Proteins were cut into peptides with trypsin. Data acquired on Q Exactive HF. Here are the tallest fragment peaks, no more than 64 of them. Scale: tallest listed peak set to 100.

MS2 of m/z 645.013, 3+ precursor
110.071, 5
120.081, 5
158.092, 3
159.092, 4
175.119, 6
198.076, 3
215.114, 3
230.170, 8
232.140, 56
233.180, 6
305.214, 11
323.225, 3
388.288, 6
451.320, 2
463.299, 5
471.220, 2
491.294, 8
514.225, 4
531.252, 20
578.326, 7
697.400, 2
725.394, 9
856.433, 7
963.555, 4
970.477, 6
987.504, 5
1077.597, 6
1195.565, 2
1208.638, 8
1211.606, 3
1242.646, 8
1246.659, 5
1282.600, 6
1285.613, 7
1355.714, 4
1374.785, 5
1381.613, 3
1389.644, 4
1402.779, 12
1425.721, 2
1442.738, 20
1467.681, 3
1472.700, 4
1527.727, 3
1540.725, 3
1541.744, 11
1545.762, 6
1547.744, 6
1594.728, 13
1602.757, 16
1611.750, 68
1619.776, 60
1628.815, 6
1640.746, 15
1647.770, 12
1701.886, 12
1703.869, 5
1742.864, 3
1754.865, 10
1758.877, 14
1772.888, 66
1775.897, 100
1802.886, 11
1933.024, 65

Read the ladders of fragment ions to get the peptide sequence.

With m/z 645.013 and charge 3+, the precursor has a neutral mass of 1932.017 Da.

The y ions, taken from the C-terminus, build up from water plus a proton (19.018):
y1 175.119: +156.101 = R
y2 232.140: +57.021 = G
y(n) 531.252: +299.112 = a gap (residues unknown)
y(n) 963.555: +432.303 = K(+304.21)
y(n) 1077.597: +114.042 = N
y(n) 1208.638: +131.041 = M
y(n) 1355.714: +147.076 = F
y(n) 1442.738: +87.024 = S
What remains between the final y ion and the whole peptide (MH+)? 490.29 = W with the terminal +304.21

Beginning at a proton (1.007), read the b ions from the N-terminus:
b1 491.294: +490.287 = W with the terminal +304.21
b2 578.326: +87.032 = S
b3 725.394: +147.068 = F
b4 856.433: +131.039 = M
b5 970.477: +114.044 = N
b6 1402.779: +432.302 = K(+304.21)
b(n) 1701.886: +299.107 = a gap (residues unknown)
From the end of the b ladder to the whole peptide (MH+, less water): 213.13 = possibly G + R, or N + V (order not shown)

These singly charged ions give only part of the sequence: [TMTpro]-WSFMNK[TMTpro](299.107 Da)GR.

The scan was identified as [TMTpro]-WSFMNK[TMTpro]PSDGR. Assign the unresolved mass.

PSD accounts for the 299.107 gap (calc. 299.112).
Its calculated mass is 1932.017 Da, and the precursor gives 1932.017.

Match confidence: 0.99
Peak identities:
* 120.081 = immonium F
* 158.092 = y1-NH3+
* 159.092 = immonium W
* 175.119 = y1+
* 215.114 = y2-NH3+
* 232.140 = y2+
* 305.214 = cleaved tag
* 463.299 = a1+
* 491.294 = b1+
* 514.225 = y5-NH3+
* 531.252 = y5+
* 578.326 = b2+
* 697.400 = a3+
* 725.394 = b3+
* 856.433 = b4+
* 963.555 = y6+
* 970.477 = b5+
* 1077.597 = y7+
* 1208.638 = y8+
* 1355.714 = y9+
* 1374.785 = a6+
* 1402.779 = b6+
* 1425.721 = y10-NH3+
* 1442.738 = y10+
* 1701.886 = b9+
* 1933.024 = p+